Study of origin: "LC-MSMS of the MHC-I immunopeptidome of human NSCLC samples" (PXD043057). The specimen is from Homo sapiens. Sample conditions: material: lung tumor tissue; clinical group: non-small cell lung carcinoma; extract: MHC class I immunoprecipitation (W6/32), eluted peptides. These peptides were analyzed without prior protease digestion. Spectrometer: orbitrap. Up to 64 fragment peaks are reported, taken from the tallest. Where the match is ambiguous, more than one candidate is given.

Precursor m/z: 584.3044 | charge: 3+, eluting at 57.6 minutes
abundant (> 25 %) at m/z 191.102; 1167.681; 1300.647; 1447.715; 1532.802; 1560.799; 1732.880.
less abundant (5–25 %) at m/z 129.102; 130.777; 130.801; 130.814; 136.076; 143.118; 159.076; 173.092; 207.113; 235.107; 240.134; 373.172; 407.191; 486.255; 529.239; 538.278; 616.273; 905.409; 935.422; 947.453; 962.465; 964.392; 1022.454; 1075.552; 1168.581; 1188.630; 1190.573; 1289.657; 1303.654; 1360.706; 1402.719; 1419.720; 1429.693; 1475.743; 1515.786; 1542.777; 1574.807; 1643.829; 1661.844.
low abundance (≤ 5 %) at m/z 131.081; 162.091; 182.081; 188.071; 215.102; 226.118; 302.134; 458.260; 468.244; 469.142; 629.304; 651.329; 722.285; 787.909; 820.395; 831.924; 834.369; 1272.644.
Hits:
1. ASVDLKNTGREEFLTA, 90%
Modifications: none | Formula: C75H123N21O27 | Monoisotopic mass: 1749.8897 Da | Explained intensity: 55% | Backbone bonds with an ion: 7 of 15 | Protein: IgGFc-binding protein (FCGBP, Q9Y6R7) | Location: 24-39 | Organism: Homo sapiens | Observed mass: 1749.891 Da
Ion assignments: 1447.72 b13, 191.10 y2, 1300.65 b12, 1560.80 b14, 1532.80 a14, 1419.72 a13, 1661.84 b15, 1429.69 b13-18, 373.17 b4, 1643.83 b15-18, 159.08 b2, 240.13 b3-18, 1475.74 y13-18, 173.09 y2-18, 1574.81 y14-18, 1542.78 b14-18, 486.26 b5, 131.08 a2, 302.13 int SVD, 787.91 y14-18^2, 468.24 b5-18, 1272.64 a12, 458.26 a5, 831.92 y15-17^2, 215.10 int VD
Probably co-isolated: FSDYLHPQY, charge 2, m/z 585.27; its peaks: 182.08 y1, 235.11 b2, 407.19 y3, 820.40 y6, 935.42 y7, 1022.45 y8